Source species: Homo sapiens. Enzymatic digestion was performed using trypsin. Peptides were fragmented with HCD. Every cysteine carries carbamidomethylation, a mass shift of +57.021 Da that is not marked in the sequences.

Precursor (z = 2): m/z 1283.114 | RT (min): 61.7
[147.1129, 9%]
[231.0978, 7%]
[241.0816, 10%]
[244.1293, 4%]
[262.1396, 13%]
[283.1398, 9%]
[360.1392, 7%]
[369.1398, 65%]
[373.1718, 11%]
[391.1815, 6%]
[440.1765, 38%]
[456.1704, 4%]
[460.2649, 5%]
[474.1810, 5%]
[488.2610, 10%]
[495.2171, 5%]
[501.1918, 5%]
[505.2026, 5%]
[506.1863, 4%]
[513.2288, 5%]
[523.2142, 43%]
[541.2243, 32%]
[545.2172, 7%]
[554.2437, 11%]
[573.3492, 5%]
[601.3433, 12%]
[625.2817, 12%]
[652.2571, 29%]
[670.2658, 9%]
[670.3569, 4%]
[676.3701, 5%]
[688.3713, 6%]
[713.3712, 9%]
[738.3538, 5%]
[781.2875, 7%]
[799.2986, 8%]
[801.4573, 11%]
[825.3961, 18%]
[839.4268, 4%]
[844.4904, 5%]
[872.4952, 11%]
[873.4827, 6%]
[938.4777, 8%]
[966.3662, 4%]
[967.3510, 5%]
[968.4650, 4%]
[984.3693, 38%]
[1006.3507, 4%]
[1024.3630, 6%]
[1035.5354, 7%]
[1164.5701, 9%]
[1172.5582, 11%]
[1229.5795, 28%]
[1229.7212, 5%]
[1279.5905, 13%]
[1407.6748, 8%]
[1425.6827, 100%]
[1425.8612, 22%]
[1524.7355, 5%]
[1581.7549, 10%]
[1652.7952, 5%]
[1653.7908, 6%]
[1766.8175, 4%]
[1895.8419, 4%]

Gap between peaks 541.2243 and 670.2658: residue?
The peaks are 129.0415 apart, matching glutamate (E) with residue mass 129.0426.

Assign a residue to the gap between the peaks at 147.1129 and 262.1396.
The gap amounts to 115.0267; the matching residue is aspartate (D) at residue mass 115.0269.

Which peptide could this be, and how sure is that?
{"(pyro)-QEQATEENAGVPVGPHLSLAYEDK": "almost certain, 99%"}

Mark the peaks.
369.1398 (b3), 523.2142 (b5-H2O), 440.1765 (b4), 541.2243 (b5), 652.2571 (b6-H2O), 825.3961 (y7), 262.1396 (y2), 625.2817 (y5), 601.3433 (internal PVGPHL), 373.1718 (y3-H2O), 554.2437 (y4), 241.0816 (b2), 488.2610 (internal PVGPH), 713.3712 (y13^2), 147.1129 (y1), 670.2658 (b6), 938.4777 (y8), 231.0978 (internal TE), 360.1392 (internal TEE), 391.1815 (y3), 474.1810 (internal TEEN), 513.2288 (a5), 244.1293 (y2-H2O)

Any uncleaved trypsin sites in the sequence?
No missed sites.

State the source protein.
Paired amphipathic helix protein Sin3a (SIN3A, Q96ST3), residues 761 to 784.